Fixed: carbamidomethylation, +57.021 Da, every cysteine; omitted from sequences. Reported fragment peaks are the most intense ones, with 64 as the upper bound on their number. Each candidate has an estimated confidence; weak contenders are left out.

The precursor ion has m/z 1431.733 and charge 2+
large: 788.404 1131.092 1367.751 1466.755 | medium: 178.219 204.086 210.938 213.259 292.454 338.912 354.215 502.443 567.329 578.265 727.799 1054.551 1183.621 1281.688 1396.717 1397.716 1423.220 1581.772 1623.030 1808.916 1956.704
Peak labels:
- y6+, 578.265
- y8+ +PI, 788.404
- y16+, 1466.755
- y19+ +NIN[+0.9840], 1808.916
- y23++, 1131.092
- b9+, 1054.551
- b11+ +NI, 1281.688
- b12+ +N[+0.9840], 1396.717
- b15+ +GGA, 1581.772
- prec-NH3++, 1423.220
- PQK internal, 354.215
- b12+ 13C, 1397.716
Match: MLEIDPQKVNIN[+0.9840]GGAVSLGHPIGMSGAR (good)
Modifications: deamidation on N12
Molecular formula: C122H204N36O39S2
Backbone bonds with an ion: 7 of 27
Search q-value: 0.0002
Neutral mass: 2861.451 Da
Order taken from the database: M1-D5, P6-V9, N10-I11, G13-A15, V16-H20, P21-I22, G23-R28

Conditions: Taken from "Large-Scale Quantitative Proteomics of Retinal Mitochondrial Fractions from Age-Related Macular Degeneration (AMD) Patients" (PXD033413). In terms of species, the sample is from Homo sapiens. Cleavage enzyme: trypsin. The mass spectrometer was Orbitrap Fusion Lumos.